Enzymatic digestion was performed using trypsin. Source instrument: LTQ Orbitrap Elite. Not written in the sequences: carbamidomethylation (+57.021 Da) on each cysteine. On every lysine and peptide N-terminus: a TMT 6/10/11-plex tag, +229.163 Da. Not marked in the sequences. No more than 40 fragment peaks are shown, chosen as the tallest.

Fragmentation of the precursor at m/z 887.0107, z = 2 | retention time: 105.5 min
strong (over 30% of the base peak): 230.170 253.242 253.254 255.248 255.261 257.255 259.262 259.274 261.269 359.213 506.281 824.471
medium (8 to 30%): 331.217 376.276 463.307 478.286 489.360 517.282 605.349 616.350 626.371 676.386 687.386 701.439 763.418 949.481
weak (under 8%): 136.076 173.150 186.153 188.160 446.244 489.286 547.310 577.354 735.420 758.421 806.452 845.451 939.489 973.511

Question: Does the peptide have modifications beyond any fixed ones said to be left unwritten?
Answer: Nope.

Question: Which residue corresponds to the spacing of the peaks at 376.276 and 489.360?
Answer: The difference is 113.084, which corresponds to leucine or isoleucine (L/I), residue mass 113.084.

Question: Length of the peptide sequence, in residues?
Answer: 13 residues in total.

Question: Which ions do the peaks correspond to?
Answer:
230.170,whole tag
331.217,a1
359.213,b1
376.276,y1
446.244,b2
489.286,a3
489.360,y2
517.282,b3
616.350,b4
687.386,b5
701.439,y4
758.421,b6
845.451,b7
973.511,b8

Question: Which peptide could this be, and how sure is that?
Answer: ESAVAASQVPDLK
Estimated confidence: confident, 99%
Probably co-isolated: EFVASADPTYSK, 2+, precursor 886.98. Ions: y2 463.307, b2 506.281, b3 605.349, y3 626.371, b4 676.386, b5 763.418, y5 824.471, b7 949.481